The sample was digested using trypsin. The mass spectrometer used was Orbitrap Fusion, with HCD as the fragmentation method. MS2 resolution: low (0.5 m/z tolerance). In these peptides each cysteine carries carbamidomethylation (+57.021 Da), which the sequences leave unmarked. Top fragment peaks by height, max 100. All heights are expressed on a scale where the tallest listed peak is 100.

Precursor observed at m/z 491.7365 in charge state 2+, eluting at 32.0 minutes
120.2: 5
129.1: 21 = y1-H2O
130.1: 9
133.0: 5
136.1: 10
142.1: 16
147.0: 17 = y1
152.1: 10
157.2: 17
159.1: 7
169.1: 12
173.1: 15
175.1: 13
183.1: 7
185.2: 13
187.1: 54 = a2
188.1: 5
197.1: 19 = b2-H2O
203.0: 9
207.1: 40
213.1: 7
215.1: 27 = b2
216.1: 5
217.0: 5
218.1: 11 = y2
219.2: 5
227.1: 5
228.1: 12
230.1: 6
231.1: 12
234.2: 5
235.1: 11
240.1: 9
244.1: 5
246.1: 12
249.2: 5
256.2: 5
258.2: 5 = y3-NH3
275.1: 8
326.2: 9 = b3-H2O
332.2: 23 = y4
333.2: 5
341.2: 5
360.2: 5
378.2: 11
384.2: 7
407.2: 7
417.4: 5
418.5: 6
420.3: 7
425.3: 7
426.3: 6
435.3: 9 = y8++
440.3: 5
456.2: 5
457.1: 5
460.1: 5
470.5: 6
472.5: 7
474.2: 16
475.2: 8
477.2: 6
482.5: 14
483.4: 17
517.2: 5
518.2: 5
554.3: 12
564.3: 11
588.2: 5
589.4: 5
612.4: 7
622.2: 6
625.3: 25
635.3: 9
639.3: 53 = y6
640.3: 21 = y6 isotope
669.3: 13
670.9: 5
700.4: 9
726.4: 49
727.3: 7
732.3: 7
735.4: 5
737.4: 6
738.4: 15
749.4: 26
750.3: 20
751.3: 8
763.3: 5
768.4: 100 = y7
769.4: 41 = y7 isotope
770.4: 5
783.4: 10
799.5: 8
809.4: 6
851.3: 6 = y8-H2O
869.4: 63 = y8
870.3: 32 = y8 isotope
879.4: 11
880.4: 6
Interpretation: LTEFCGGAK
P(correct): 99%
Chemical formula: C42H67N11O14S
Precursor error: -0.5 ppm
Matched intensity: 39%
Cleavages seen: 6 of 8
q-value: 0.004
Order not shown by the fragments: F4-C5